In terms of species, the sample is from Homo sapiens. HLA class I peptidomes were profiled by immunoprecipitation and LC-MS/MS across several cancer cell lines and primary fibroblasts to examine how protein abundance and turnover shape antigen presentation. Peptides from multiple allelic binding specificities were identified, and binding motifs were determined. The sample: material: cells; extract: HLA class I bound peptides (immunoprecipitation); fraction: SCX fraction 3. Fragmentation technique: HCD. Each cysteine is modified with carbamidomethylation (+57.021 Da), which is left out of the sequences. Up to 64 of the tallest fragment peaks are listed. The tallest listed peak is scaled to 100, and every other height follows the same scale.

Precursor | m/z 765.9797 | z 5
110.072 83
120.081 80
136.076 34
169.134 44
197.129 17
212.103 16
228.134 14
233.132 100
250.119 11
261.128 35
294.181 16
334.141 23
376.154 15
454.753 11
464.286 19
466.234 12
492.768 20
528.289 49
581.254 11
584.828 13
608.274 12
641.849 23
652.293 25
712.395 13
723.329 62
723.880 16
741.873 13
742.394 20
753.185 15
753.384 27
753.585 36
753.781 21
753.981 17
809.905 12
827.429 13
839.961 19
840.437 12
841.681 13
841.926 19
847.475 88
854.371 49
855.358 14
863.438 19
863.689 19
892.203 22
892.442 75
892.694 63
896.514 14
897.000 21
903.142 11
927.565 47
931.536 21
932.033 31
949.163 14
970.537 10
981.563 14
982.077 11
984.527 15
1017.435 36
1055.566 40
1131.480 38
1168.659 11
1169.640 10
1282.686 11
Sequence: M[Oxidation]LDSGADYLHLDVMDGHFVPNITFGHPVVESLRK
Certainty: about even
Precursor neutral mass: 3824.862 Da
Ions assigned: imm(H) at 110.07; imm(F) at 120.08; imm(Y) at 136.08; b2-CH4SO at 197.13; a2 at 233.13; b2 at 261.13; b3 at 376.15; y8(2+) at 464.29; precursor-CH4SO(5+) at 753.19; precursor-CH4SO(5+) M+1 at 753.38; precursor-CH4SO(5+) M+2 at 753.59; precursor-CH4SO(5+) M+3 at 753.78; y15(2+) at 847.48; y24(3+) at 903.14; y8 at 927.57; y17(2+) at 970.54; b18(2+) at 1017.44